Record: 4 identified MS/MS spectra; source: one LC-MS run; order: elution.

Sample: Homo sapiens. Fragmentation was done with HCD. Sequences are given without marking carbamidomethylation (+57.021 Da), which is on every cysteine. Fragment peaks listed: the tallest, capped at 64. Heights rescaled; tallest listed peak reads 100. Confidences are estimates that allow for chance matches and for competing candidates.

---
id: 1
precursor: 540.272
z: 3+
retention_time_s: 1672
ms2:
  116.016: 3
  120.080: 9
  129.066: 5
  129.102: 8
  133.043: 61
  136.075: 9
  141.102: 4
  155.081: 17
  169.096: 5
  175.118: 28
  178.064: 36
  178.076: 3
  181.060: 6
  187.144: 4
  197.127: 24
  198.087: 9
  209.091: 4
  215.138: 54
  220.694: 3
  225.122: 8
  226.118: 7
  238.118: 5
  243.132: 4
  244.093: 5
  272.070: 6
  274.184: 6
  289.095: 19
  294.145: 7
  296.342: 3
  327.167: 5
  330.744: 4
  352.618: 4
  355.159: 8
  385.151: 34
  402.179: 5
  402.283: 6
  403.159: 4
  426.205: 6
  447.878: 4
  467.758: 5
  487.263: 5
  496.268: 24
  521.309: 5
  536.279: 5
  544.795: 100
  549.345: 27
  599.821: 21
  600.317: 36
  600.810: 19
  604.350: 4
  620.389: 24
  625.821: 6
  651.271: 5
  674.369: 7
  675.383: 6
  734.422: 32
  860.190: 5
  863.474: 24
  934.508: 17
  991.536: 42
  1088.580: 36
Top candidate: ELCQPGAENAFKVR [secure, 99%]
Neutral mass: 1617.794 Da; Order not fixed by the main ion series: E1-L2
Peak labels: 120.080 -> imm F, 129.066 -> int GA, 133.043 -> imm C(cam), 155.081 -> int PG, 175.118 -> y1, 215.138 -> a2, 225.122 -> b2-18, 226.118 -> int QP, 243.132 -> b2, 244.093 -> int EN, 274.184 -> y2, 289.095 -> int CQ, 355.159 -> int PGAE, 385.151 -> b3-18, 402.179 -> int LCQ, 402.283 -> y3, 403.159 -> b3, 467.758 -> y8^2+, 487.263 -> y9-18^2+, 496.268 -> y9^2+, 536.279 -> y10-17^2+, 544.795 -> y10^2+, 549.345 -> y4, 599.821 -> y11-18^2+, 600.317 -> y11-17^2+, 620.389 -> y5, 734.422 -> y6, 863.474 -> y7, 934.508 -> y8, 991.536 -> y9, 1088.580 -> y10

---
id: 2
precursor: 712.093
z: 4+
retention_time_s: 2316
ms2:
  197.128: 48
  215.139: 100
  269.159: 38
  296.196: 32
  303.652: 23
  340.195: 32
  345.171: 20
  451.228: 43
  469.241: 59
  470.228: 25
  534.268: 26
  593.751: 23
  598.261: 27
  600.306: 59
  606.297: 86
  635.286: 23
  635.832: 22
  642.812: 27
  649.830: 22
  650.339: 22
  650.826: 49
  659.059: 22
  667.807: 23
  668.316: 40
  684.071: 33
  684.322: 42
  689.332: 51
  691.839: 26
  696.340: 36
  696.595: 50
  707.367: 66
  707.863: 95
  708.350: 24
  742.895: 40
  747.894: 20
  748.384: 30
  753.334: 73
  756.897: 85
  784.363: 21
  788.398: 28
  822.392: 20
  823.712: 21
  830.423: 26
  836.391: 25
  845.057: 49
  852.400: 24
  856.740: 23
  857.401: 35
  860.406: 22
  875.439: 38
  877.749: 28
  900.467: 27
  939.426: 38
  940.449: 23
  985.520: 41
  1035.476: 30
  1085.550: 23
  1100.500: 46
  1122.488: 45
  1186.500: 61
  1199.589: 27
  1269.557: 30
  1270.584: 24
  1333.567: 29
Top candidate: LTVDKSRWQQGNVFSCSVM[+15.9949]HEALH [secure, 99%]
Neutral mass: 2844.343 Da; Order not fixed by the main ion series: L1-T2, V3-G11, S15-C16, L23-H24
Peak labels: 197.128 -> b2-18, 215.139 -> b2, 269.159 -> y2, 296.196 -> b3-18, 303.652 -> y5^2+, 340.195 -> y3, 451.228 -> y4-18, 469.241 -> y4, 470.228 -> y8^2+, 593.751 -> y10^2+, 606.297 -> y5, 650.339 -> b11^2+, 689.332 -> y6-64, 707.367 -> b12^2+, 707.863 -> b12^2+ 13C, 747.894 -> b13-18^2+, 748.384 -> b13-17^2+, 753.334 -> y6, 756.897 -> b13^2+, 788.398 -> y7-64, 830.423 -> b14^2+, 852.400 -> y7, 875.439 -> y8-64, 877.749 -> y22^3+, 939.426 -> y8, 1186.500 -> y10, 1269.557 -> y11-64, 1333.567 -> y11

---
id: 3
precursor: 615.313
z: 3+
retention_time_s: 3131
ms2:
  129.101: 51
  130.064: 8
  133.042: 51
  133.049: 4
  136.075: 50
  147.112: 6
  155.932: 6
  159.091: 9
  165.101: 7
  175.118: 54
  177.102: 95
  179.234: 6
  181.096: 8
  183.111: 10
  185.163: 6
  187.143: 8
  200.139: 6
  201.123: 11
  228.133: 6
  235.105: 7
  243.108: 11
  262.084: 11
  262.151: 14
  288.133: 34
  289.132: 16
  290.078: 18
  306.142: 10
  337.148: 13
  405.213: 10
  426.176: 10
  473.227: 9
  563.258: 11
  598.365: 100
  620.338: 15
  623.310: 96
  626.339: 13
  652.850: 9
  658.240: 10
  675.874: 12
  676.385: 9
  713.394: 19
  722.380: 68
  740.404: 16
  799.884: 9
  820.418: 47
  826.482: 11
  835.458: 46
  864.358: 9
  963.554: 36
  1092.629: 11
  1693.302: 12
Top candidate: GFCEVCKKLVGYLDR [secure, 99%]
Neutral mass: 1842.917 Da; Order not fixed by the main ion series: G1-F2, C6-K7, G11-D14
Peak labels: 133.042 -> imm C(cam), 136.075 -> imm Y, 175.118 -> y1, 177.102 -> a2, 262.084 -> int CE-28, 289.132 -> int CK, 290.078 -> int CE, 623.310 -> y5, 626.339 -> y10^2+, 675.874 -> y11^2+, 722.380 -> y6, 740.404 -> y12^2+, 820.418 -> y13^2+, 835.458 -> y7, 963.554 -> y8

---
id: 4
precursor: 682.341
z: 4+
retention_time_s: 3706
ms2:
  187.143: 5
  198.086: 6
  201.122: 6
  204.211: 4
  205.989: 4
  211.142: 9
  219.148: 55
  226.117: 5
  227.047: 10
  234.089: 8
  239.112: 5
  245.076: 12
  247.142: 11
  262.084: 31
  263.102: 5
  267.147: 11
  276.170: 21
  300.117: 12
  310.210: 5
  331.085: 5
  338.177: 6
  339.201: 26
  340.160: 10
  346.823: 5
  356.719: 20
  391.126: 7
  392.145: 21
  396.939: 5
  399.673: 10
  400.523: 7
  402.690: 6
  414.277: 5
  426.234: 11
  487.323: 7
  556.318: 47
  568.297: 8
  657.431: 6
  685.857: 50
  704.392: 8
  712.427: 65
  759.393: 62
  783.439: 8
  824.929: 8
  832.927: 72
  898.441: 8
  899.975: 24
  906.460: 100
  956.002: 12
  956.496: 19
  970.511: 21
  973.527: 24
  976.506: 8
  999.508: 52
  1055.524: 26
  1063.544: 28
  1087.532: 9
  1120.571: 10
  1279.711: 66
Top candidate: TCEPIQSVFFFSGDKYYRVNLR [probable, 90%]
Neutral mass: 2725.335 Da; Order not fixed by the main ion series: T1-C2, P4-I5, S12-D14, K15-R22
Peak labels: 211.142 -> int PI, 219.148 -> int VF-28, 234.089 -> a2, 247.142 -> int VF, 262.084 -> b2, 339.201 -> int PIQ, 391.126 -> b3, 426.234 -> int PIQS, 556.318 -> y8^2+, 685.857 -> y11^2+, 759.393 -> y12^2+, 832.927 -> y13^2+, 906.460 -> y14^2+, 956.002 -> y15^2+, 956.496 -> y15^2+ 13C, 999.508 -> y16^2+, 1063.544 -> y17^2+